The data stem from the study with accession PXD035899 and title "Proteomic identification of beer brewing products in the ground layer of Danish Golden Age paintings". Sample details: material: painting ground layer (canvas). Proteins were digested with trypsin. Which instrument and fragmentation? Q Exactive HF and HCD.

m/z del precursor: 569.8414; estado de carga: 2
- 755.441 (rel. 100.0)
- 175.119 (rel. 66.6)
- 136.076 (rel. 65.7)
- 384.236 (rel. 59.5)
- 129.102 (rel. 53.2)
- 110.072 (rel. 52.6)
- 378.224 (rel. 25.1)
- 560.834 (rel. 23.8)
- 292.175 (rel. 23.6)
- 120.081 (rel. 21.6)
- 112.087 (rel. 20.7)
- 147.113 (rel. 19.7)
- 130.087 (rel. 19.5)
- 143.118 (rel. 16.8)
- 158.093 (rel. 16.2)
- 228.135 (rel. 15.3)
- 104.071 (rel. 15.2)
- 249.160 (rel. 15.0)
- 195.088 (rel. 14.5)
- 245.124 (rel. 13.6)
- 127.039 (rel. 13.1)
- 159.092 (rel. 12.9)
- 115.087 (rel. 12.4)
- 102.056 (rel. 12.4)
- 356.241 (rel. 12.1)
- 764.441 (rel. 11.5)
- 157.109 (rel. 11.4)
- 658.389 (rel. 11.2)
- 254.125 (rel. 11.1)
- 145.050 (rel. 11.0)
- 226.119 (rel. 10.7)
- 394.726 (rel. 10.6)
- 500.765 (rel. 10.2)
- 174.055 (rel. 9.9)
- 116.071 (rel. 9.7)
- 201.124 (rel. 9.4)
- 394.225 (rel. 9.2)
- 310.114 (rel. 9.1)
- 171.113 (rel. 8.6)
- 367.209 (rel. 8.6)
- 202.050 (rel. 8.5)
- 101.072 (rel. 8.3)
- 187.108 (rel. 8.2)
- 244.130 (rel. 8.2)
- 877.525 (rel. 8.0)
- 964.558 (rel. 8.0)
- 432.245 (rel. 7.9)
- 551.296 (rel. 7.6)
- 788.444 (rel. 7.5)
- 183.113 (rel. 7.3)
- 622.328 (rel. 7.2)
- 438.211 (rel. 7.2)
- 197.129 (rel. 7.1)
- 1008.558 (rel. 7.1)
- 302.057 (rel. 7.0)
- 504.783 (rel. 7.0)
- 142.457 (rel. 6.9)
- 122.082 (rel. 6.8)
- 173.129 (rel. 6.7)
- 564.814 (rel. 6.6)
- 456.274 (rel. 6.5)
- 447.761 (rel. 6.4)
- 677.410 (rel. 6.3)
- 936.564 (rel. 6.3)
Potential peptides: {"INRPPVSISR": "99%"}
Monoisotopic mass: 1137.6618 Da | Precursor error: +5.6 ppm | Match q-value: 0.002 | Organism: Hordeum vulgare
Labelled peaks:
y1	175.119
y6	658.389
y7	755.441
y7(2+)	378.224
y8(2+)	456.274
b2	228.135
b3	384.236
b6	677.410
b7	764.441
b8	877.525
b9	964.558
y1-18	157.109
y1-17	158.093
y2-17	245.124
y8-17(2+)	447.761
y9-17	1008.558
y9-17(2+)	504.783
b3-17	367.209
a3	356.241
a9	936.564
precursor-18(2+)	560.834
immonium R-17	112.087